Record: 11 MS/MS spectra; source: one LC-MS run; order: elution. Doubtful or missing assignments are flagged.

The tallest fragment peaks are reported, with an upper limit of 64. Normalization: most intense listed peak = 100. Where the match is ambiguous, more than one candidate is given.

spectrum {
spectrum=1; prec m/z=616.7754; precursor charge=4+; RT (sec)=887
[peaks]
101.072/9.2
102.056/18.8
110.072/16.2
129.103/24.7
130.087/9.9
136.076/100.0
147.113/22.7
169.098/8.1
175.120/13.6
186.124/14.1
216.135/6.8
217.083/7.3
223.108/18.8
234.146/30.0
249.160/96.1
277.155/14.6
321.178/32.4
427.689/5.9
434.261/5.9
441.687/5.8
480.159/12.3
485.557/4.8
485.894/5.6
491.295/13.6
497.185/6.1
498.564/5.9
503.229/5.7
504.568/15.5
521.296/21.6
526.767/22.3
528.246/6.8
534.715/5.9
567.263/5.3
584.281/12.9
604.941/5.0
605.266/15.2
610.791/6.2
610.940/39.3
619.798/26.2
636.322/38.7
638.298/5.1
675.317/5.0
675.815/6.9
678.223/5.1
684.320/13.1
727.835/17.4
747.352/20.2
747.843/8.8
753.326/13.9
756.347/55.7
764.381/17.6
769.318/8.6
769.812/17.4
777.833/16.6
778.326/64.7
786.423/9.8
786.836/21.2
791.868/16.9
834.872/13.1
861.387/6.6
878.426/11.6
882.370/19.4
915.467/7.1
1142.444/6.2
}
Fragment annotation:
- y_1 +R, 175.120
- y_4 +STK, 491.295
- y_7 +GTH, 786.423
- y_8 +E, 915.467
- y_9^2 +H, 526.767
- y_10^2 +D, 584.281
- y_11^2 +A, 619.798
- y_12^2 +E, 684.320
- y_13^2 +S, 727.835
- y_13^3, 485.557
- y_14^2 +G, 756.347
- y_14^3, 504.568
- y_15^2 +A, 791.868
- y_15^3, 528.246
- b_4, 567.263
- b_5 +A, 638.298
- b_6 +D, 753.326
- b_7 +E, 882.370
- b_7^2, 441.687
- y_11-H2O^2, 610.791
- y_12-H2O^2, 675.317
- a_2, 223.108
- int(SE), 217.083
- int(K(cam)MAD), 503.229
- Imm-E, 102.056
- Imm-H, 110.072
- Imm-Y, 136.076
- y_13^3 13C, 485.894
- y_12-H2O^2 13C, 675.815
Interpretation: SYK(cam)MADEAGSEADHEGTHSTKR
Est. probability: 0.70
Close rivals: other 0.30

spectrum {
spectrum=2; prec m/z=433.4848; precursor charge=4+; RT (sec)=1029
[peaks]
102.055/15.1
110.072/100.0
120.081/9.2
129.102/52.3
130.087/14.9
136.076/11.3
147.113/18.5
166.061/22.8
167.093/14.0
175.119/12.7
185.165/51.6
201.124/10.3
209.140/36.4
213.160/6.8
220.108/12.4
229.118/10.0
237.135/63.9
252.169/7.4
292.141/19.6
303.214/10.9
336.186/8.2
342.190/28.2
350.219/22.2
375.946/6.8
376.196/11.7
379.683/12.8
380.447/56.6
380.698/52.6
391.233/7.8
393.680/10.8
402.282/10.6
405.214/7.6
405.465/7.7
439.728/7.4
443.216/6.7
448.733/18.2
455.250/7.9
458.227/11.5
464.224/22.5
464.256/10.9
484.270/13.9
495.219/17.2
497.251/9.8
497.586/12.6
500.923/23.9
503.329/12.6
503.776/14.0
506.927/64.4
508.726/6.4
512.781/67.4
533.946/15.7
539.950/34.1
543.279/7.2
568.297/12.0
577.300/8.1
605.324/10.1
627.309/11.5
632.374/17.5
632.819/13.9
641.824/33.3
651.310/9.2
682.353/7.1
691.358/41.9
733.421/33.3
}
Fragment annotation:
- y_1 +K, 147.113
- y_2 +R, 303.214
- y_3 +V, 402.282
- y_4 +T, 503.329
- y_4^2, 252.169
- y_5 +E, 632.374
- y_6 +T, 733.421
- y_7^2 +H(cam), 464.256
- y_8^2 +P, 512.781
- y_8^3, 342.190
- y_9^2 +E, 577.300
- y_10^2 +E, 641.824
- y_11^2 +V, 691.358
- y_12^3 +H, 506.927
- y_12^4, 380.447
- y_13^3 +V, 539.950
- y_13^4, 405.214
- b_2 +LV, 213.160
- b_3 +H, 350.219
- y_1-H2O, 129.102
- y_1-NH3, 130.087
- y_7-H2O^2, 455.250
- y_8-H2O^2, 503.776
- y_9-H2O^2, 568.297
- y_10-H2O^2, 632.819
- y_11-H2O^2, 682.353
- a_2, 185.165
- int(TV), 201.124
- int(VH-CO), 209.140
- int(VE), 229.118
- int(VH), 237.135
- int(PH(cam)), 292.141
- int(HVEE), 495.219
- Imm-E, 102.055
- Imm-H, 110.072
- y_12^4 13C, 380.698
- y_13^4 13C, 405.465
Interpretation: LVHVEEPH(cam)TETVRK
Est. probability: 0.75
Close rivals: other 0.25

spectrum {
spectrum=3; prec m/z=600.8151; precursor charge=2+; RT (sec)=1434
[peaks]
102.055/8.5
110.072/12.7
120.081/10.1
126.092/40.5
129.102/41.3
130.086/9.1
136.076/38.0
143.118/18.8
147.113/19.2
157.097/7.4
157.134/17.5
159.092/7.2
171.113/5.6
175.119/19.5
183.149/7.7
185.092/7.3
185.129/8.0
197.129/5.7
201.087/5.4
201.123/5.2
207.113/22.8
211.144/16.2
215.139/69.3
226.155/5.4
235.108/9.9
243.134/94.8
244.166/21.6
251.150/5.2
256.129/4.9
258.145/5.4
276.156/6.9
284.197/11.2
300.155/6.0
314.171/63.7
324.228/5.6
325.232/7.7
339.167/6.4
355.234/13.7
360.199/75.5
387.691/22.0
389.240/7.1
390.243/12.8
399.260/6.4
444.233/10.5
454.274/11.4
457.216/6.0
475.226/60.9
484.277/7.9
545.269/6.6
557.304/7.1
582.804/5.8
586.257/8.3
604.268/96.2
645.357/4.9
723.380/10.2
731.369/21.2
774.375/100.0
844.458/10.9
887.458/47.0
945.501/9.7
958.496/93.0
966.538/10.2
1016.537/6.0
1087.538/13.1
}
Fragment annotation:
- y_1 +R, 175.119
- y_5, 545.269
- y_7 +SV, 731.369
- y_8 +L, 844.458
- y_9 +T, 945.501
- y_10 +A, 1016.537
- b_2 +SP, 185.092
- b_3 +A, 256.129
- b_4-H2O, 339.167
- a_2, 157.097
- Imm-E, 102.055
Interpretation: SPATLSVSPGER
Est. probability: 0.90
Error: +0.9 ppm
Backbone bonds with an ion: 6 of 11
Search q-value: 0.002

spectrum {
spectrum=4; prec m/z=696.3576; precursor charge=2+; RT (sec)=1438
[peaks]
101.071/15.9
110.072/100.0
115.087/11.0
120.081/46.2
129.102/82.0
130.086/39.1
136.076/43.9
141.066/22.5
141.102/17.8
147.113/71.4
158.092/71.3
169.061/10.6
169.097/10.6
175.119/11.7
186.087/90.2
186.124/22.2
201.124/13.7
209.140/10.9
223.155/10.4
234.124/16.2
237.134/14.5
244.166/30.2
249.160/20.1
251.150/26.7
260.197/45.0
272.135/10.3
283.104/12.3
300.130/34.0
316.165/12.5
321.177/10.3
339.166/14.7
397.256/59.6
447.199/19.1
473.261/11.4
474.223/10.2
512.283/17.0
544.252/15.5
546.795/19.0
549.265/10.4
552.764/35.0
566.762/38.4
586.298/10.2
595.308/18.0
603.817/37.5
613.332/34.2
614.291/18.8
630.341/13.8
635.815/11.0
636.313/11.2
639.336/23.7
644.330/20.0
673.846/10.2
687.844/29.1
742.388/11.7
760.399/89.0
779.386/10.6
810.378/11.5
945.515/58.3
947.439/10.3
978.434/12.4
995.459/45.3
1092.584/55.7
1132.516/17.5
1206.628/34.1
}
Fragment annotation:
- y_1 +K, 147.113
- y_2 +L, 260.197
- y_3 +H, 397.256
- y_4 +D, 512.283
- y_5 +T, 613.332
- y_6 +F, 760.399
- y_7 +K(cam), 945.515
- y_7^2, 473.261
- y_8 +F, 1092.584
- y_8^2, 546.795
- y_9 +N, 1206.628
- y_9^2, 603.817
- y_10^2 +A, 639.336
- b_2 +NA, 186.087
- b_3 +N, 300.130
- b_4 +F, 447.199
- b_6 +K(cam)F, 779.386
- b_8 +TD, 995.459
- b_9 +H, 1132.516
- b_9^2, 566.762
- y_1-H2O, 129.102
- y_1-NH3, 130.086
- y_6-H2O, 742.388
- b_2-NH3, 169.061
- b_3-NH3, 283.104
- b_8-NH3, 978.434
- a_2, 158.092
- a_3, 272.135
- precursor-NH3^2, 687.844
- int(HL-CO), 223.155
- int(HL), 251.150
- int(K(cam)FTD), 549.265
- Imm-H, 110.072
- Imm-F, 120.081
Interpretation: NANFK(cam)FTDHLK
Est. probability: 0.90
Error: +0.9 ppm
Backbone bonds with an ion: 10 of 10
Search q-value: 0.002

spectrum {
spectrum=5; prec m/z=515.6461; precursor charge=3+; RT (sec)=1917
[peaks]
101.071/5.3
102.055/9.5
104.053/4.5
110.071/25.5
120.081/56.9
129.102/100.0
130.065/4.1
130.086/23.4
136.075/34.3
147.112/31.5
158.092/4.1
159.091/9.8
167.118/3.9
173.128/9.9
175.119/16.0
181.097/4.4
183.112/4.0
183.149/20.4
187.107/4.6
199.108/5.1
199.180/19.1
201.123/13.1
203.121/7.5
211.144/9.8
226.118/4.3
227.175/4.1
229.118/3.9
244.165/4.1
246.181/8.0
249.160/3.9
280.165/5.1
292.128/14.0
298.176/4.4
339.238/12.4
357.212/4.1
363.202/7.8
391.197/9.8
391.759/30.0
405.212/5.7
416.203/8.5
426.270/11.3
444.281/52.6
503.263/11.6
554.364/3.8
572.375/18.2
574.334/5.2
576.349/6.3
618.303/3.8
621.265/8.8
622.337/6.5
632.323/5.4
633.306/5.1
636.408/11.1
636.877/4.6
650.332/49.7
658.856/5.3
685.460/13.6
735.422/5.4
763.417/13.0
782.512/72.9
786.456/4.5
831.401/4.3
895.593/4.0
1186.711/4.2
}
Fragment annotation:
- y_1 +K, 147.112
- y_2 +V, 246.181
- y_4 +PT, 444.281
- y_5 +K, 572.375
- y_6 +L, 685.460
- y_7 +P, 782.512
- y_7^2, 391.759
- y_8 +I, 895.593
- y_11 +SGF, 1186.711
- b_5, 503.263
- b_6 +F, 650.332
- b_7 +I, 763.417
- y_1-H2O, 129.102
- y_1-NH3, 130.086
- y_4-H2O, 426.270
- y_5-H2O, 554.364
- b_6-H2O, 632.323
- b_6-NH3, 633.306
- a_6, 622.337
- a_7, 735.422
- int(TV-CO), 173.128
- int(PT-H2O), 181.097
- int(TV-H2O), 183.112
- int(IP-CO), 183.149
- int(VS), 187.107
- int(PT), 199.108
- int(TV), 201.123
- int(IP), 211.144
- int(PTV-H2O), 280.165
- int(SGF), 292.128
- int(PTV), 298.176
- int(PLK), 339.238
- int(VSGF), 391.197
- int(SGFI), 405.212
- int(PLKPTV), 636.408
- Imm-M, 104.053
- Imm-F, 120.081
Interpretation: KMVSGFIPLKPTVK
Est. probability: 0.99
Error: +0.3 ppm
Backbone bonds with an ion: 9 of 13
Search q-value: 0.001

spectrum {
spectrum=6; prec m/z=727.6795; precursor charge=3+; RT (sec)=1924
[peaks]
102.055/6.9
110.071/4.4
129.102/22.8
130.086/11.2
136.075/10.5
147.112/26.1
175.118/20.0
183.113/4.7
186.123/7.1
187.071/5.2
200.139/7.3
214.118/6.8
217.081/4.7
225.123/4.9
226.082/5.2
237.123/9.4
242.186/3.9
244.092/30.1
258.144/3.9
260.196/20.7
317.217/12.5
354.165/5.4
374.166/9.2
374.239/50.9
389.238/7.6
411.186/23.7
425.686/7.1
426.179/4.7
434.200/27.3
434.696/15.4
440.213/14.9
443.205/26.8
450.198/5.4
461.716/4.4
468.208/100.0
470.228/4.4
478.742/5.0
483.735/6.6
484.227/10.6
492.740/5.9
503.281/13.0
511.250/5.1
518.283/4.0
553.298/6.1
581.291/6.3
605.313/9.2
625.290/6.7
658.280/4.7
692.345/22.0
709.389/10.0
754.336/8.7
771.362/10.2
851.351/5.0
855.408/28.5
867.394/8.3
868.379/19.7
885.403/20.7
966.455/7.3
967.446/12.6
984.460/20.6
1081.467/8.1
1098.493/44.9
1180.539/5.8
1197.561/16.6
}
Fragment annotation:
- y_1 +K, 147.112
- y_3 +LE, 389.238
- y_4 +E, 518.283
- y_5 +S, 605.313
- y_6 +S, 692.345
- y_7 +Y, 855.408
- y_9 +NE, 1098.493
- y_10 +V, 1197.561
- b_6, 771.362
- b_7 +N, 885.403
- b_7^2, 443.205
- b_8^2 +V, 492.740
- y_1-H2O, 129.102
- y_1-NH3, 130.086
- y_2-H2O, 258.144
- y_9-NH3, 1081.467
- b_4-NH3, 511.250
- b_5-NH3, 625.290
- b_6-NH3, 754.336
- b_7-H2O, 867.394
- b_7-NH3, 868.379
- b_7-H2O^2, 434.200
- b_7-NH3^2, 434.696
- b_8-H2O, 966.455
- b_8-NH3, 967.446
- b_8-H2O^2, 483.735
- b_8-NH3^2, 484.227
- a_2, 200.139
- int(NV-CO), 186.123
- int(NV), 214.118
- int(SE), 217.081
- int(NE-H2O), 226.082
- int(NE), 244.092
- Imm-E, 102.055
- Imm-Y, 136.075
Interpretation: QVK(cam)DNENVVNEYSSELEK
Est. probability: 0.65
Close rivals: QVKD(cam)NENVVNEYSSELEK 0.05; other 0.30

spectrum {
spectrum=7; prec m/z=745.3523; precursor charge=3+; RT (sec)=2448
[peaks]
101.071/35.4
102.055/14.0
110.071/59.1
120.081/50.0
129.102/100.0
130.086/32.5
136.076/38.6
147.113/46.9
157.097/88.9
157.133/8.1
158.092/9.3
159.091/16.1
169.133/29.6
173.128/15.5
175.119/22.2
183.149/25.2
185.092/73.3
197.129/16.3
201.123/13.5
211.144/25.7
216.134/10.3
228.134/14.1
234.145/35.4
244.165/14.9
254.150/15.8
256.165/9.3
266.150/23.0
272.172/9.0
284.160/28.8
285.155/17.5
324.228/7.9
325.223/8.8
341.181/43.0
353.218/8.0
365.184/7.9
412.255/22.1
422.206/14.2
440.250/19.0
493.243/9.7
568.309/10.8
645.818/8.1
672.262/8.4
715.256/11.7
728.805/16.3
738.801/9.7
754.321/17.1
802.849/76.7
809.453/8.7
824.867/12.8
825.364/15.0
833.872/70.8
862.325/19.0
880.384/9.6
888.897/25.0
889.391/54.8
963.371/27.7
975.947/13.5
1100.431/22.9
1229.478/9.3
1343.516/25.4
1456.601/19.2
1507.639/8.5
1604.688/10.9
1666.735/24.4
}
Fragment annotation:
- y_1 +K, 147.113
- y_2 +S, 234.145
- y_3 +M, 365.184
- y_4 +G, 422.206
- y_5 +A, 493.243
- y_6 +C(cys), 715.256
- y_7 +F, 862.325
- y_8 +T, 963.371
- y_9 +H, 1100.431
- y_10 +E, 1229.478
- y_11 +N, 1343.516
- y_11^2, 672.262
- y_12 +L, 1456.601
- y_12^2, 728.805
- y_14 +PI, 1666.735
- y_14^2, 833.872
- y_17^2 +GVQ, 975.947
- b_2 +SP, 185.092
- b_3 +V, 284.160
- b_4 +G, 341.181
- b_5 +V, 440.250
- b_6 +Q, 568.309
- y_1-H2O, 129.102
- y_1-NH3, 130.086
- y_2-H2O, 216.134
- y_14-H2O^2, 824.867
- y_14-NH3^2, 825.364
- y_15-H2O^2, 888.897
- y_15-NH3^2, 889.391
- b_3-H2O, 266.150
- a_2, 157.097
- a_3, 256.165
- a_5, 412.255
- int(PV-CO), 169.133
- int(PI-CO), 183.149
- int(PV), 197.129
- int(PI), 211.144
- int(VQ), 228.134
- int(PVG), 254.150
- int(GVQ), 285.155
- int(PIL), 324.228
- int(PVGV), 353.218
- Imm-Q, 101.071
- Imm-E, 102.055
- Imm-H, 110.071
- Imm-F, 120.081
Interpretation: SPVGVQPILNEHTFC(cys)AGMSK
Est. probability: 0.90
Error: +0.9 ppm
Backbone bonds with an ion: 17 of 19
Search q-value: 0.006

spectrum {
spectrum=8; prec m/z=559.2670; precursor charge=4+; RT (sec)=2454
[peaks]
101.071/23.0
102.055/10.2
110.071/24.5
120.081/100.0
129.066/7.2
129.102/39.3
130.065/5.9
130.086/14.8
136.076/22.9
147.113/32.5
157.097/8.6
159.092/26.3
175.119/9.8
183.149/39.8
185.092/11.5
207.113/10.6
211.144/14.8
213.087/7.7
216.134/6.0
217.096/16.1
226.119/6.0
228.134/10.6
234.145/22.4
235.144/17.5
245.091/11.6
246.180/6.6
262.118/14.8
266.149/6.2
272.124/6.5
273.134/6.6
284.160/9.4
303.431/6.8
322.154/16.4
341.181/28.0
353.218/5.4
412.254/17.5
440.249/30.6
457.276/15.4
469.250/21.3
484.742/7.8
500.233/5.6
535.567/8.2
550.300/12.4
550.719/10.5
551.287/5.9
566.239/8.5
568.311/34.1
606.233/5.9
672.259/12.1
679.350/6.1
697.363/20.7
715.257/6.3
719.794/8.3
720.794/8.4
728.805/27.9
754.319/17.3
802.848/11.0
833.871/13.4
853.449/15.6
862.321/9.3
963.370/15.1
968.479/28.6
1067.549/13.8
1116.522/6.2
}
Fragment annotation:
- y_1 +K, 147.113
- y_2 +S, 234.145
- y_6, 715.257
- y_7 +F, 862.321
- y_8 +T, 963.370
- y_9^2 +H, 550.719
- y_11^2 +NE, 672.259
- y_12^2 +L, 728.805
- y_14^2 +PI, 833.871
- b_2 +SP, 185.092
- b_3 +V, 284.160
- b_4 +G, 341.181
- b_5 +V, 440.249
- b_6 +Q, 568.311
- y_1-H2O, 129.102
- y_1-NH3, 130.086
- y_2-H2O, 216.134
- y_10-H2O^2, 606.233
- y_12-H2O^2, 719.794
- b_3-H2O, 266.149
- b_6-H2O, 550.300
- b_6-NH3, 551.287
- a_2, 157.097
- a_5, 412.254
- int(AG), 129.066
- int(PI-CO), 183.149
- int(PI), 211.144
- int(QP), 226.119
- int(VQ), 228.134
- int(PVGV), 353.218
- Imm-Q, 101.071
- Imm-E, 102.055
- Imm-H, 110.071
- Imm-F, 120.081
Interpretation: SPVGVQPILNEHTFC(cys)AGMSK
Est. probability: 0.85
Close rivals: other 0.15
Error: +2.6 ppm
Backbone bonds with an ion: 13 of 19
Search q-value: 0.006

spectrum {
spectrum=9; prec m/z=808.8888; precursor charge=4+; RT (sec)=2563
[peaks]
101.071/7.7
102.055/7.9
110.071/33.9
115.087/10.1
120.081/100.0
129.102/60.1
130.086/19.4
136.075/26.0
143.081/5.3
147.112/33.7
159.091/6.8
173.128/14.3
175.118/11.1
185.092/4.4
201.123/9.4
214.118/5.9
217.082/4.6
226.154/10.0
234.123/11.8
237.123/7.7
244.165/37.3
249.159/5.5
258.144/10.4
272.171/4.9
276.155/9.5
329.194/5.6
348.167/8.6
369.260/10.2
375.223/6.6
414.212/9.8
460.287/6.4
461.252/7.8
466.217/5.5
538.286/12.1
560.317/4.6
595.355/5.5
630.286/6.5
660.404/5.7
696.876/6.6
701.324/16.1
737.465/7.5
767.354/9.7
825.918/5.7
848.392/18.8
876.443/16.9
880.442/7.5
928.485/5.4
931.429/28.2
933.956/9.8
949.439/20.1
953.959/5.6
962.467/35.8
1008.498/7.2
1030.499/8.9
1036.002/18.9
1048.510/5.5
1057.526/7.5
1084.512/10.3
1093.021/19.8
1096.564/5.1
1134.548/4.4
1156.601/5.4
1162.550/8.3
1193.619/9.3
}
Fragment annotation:
- y_1 +K, 147.112
- y_2 +E, 276.155
- y_3 +V, 375.223
- y_4 +Y, 538.286
- y_6 +ND, 767.354
- y_7 +I, 880.442
- y_8 +Q, 1008.498
- y_9 +K(cam), 1193.619
- y_11^2 +AK, 696.876
- y_13^2 +EE, 825.918
- y_14^2 +T, 876.443
- y_15^2 +D, 933.956
- y_16^2 +G, 962.467
- y_17^2 +F, 1036.002
- y_18^2 +N, 1093.021
- b_3 +LYH, 414.212
- b_5 +SE, 630.286
- b_6 +A, 701.324
- b_7 +F, 848.392
- b_8 +T, 949.439
- b_9 +V, 1048.510
- b_10 +N, 1162.550
- y_1-H2O, 129.102
- y_1-NH3, 130.086
- y_2-H2O, 258.144
- y_16-NH3^2, 953.959
- y_18-NH3^2, 1084.512
- b_8-H2O, 931.429
- b_8-H2O^2, 466.217
- b_9-H2O, 1030.499
- a_2, 249.159
- a_10, 1134.548
- int(TV-CO), 173.128
- int(TV), 201.123
- int(VN), 214.118
- int(SE), 217.082
- Imm-Q, 101.071
- Imm-E, 102.055
- Imm-H, 110.071
- Imm-F, 120.081
- Imm-Y, 136.075
Interpretation: LYHSEAFTVNFGDTEEAKK(cam)QINDYVEK
Est. probability: 0.85
Close rivals: LYHSEAFTVNFGDTEEAK(cam)KQINDYVEK 0.05
Error: -3.1 ppm
Backbone bonds with an ion: 20 of 26
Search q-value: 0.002

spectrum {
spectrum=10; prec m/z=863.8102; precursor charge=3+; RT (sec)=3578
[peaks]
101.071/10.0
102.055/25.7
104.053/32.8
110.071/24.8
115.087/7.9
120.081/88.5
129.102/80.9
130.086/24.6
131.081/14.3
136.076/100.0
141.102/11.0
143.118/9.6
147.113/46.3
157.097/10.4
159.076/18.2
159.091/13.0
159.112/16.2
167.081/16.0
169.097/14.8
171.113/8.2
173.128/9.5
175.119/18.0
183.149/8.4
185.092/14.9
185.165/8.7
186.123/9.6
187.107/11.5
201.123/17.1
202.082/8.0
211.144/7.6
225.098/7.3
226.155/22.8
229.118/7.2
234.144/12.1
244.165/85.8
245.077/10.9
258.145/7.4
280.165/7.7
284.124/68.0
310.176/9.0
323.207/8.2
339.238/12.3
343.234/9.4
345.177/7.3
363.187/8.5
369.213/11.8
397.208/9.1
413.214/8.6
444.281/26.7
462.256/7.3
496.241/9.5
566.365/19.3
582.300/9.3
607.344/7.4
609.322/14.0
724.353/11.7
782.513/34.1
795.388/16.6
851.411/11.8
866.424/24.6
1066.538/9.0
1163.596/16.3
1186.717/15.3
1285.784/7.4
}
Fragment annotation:
- y_1 +K, 147.113
- y_4 +PTV, 444.281
- y_6^2 +LK, 343.234
- y_7 +P, 782.513
- y_11, 1186.717
- y_12 +V, 1285.784
- b_2 +SA, 159.076
- y_1-H2O, 129.102
- y_1-NH3, 130.086
- a_2, 131.081
- int(PLK), 339.238
- Imm-M, 104.053
- Imm-F, 120.081
Interpretation: SASNMAIVDVK(cam)MVSGFIPLKPTVK
Est. probability: 0.35
Close rivals: other 0.65

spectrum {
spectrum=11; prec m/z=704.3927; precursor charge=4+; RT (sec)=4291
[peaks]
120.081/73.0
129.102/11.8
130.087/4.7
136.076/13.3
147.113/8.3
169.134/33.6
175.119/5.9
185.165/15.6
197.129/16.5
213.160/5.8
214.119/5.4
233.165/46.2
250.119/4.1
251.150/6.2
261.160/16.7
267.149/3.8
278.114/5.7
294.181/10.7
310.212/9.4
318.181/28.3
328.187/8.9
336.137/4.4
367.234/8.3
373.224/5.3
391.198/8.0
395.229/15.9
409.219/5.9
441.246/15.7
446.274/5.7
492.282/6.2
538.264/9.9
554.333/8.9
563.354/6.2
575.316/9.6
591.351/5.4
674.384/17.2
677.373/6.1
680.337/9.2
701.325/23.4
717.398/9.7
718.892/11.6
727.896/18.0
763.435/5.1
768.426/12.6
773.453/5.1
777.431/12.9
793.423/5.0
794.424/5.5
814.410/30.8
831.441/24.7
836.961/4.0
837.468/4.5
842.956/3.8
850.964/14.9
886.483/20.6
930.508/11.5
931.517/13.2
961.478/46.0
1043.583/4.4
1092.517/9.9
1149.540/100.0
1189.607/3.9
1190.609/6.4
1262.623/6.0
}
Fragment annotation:
- y_1 +K, 147.113
- y_2 +F, 294.181
- y_3 +F, 441.246
- y_4 +I, 554.333
- y_5 +Y, 717.398
- y_6 +N, 831.441
- y_7 +V, 930.508
- y_8 +L, 1043.583
- b_2 +IV, 213.160
- b_3 +D, 328.187
- b_11^2, 677.373
- b_12^2 +T, 727.896
- b_13^2 +V, 777.431
- b_14^2 +F, 850.964
- b_15^2 +A, 886.483
- y_1-H2O, 129.102
- y_1-NH3, 130.087
- y_6-NH3, 814.410
- b_7-NH3, 837.468
- b_12-H2O^2, 718.892
- b_13-H2O^2, 768.426
- a_2, 185.165
- int(VFA), 318.181
- int(NYI), 391.198
- int(NYIF), 538.264
- Imm-F, 120.081
- Imm-Y, 136.076
- y_7 13C, 931.517
Interpretation: IVDLVK(cam)ELDRDTVFALVNYIFFK
Est. probability: 0.55
Close rivals: IVDLVKELDRD(cam)TVFALVNYIFFK 0.10; other 0.35

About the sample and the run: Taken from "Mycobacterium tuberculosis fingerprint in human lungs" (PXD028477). The study's record names Homo sapiens and Mycobacterium tuberculosis H37Rv. Proof-of-concept study testing whether pulmonary tuberculosis can be diagnosed from exhaled breath condensate (EBC) by detecting Mycobacterium tuberculosis lipids, lipoarabinomannan and proteins. Label-free proteomics compared individual EBCs from smear-positive adult TB patients and culture- or smear-positive children with healthy adults, healthy children and adults with bacterial pneumonia, and followed some children during anti-TB treatment. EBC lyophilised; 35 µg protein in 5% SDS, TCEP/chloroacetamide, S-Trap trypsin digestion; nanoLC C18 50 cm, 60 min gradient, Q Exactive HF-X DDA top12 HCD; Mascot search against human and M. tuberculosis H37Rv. Protease: trypsin. Mass spectrometer used: Q Exactive HF-X.